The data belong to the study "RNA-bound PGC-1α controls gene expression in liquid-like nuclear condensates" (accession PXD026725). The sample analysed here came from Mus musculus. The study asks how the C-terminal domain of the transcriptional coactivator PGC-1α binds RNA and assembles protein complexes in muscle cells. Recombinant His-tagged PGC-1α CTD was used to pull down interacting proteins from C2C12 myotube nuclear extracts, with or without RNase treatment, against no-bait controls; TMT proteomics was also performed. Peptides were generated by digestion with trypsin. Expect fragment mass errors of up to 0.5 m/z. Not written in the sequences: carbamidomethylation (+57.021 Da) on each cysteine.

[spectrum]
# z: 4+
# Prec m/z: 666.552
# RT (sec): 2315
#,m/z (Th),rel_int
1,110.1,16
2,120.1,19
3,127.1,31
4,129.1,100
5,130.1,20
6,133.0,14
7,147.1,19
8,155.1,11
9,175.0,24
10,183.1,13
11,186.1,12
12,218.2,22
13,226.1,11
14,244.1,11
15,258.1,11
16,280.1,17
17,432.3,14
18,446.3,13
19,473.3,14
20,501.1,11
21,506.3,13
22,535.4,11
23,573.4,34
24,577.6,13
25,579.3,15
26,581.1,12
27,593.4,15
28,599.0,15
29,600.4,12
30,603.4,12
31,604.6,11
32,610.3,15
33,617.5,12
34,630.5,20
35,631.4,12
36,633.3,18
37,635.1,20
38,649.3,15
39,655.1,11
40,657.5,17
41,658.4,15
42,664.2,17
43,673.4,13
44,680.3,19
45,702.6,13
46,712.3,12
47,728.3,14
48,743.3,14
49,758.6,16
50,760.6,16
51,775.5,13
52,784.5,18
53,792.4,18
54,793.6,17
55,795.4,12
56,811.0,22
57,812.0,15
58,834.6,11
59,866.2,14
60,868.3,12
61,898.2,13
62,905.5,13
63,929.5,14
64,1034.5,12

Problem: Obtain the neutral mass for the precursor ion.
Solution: Evaluating 4 × (m/z − 1.00728) gives 2662.179 Da.

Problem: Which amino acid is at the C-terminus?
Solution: Lysine, symbol K.

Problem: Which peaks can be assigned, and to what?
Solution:
mz,ion
120.1,F immonium
129.1,y1-H2O
133.0,a1
147.1,y1
218.2,y2
280.1,a2
473.3,y5-H2O
680.3,b5-H2O or y12^2
702.6,b11^2
760.6,y13^2
811.0,y14^2
868.3,y15^2
929.5,b7

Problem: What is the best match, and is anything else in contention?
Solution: CFDKFCANTCVDCRKPISADAK [very high]